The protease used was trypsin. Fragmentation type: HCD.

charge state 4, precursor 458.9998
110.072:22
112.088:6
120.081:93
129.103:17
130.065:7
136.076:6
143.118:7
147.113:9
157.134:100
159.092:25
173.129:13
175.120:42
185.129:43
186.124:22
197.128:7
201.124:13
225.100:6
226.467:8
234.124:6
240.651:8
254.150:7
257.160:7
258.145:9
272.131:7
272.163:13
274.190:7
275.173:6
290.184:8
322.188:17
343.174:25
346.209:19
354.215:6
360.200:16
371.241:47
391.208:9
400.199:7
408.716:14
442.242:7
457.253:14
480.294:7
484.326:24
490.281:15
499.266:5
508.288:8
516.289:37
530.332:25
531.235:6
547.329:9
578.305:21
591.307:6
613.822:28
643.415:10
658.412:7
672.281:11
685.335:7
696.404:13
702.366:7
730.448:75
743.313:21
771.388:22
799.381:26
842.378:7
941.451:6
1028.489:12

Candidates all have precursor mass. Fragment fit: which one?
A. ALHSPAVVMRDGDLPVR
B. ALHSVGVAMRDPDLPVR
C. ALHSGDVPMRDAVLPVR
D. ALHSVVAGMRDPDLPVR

D: ALHSVVAGMRDPDLPVR.

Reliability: 99%
What each peak is:
  175.120 y1
  274.190 y2
  371.241 y3
  186.124 y3(2+)
  484.326 y4
  696.404 y6
  578.305 y10(2+)
  613.822 y11(2+)
  185.129 b2
  322.188 b3
  508.288 b5
  257.160 y2-NH3
  354.215 y3-NH3
  391.208 b4-H2O
  490.281 b5-H2O
  157.134 a2
  480.294 a5
  197.128 PV internal
  225.100 HS internal
  110.072 immonium H
  112.088 immonium R-NH3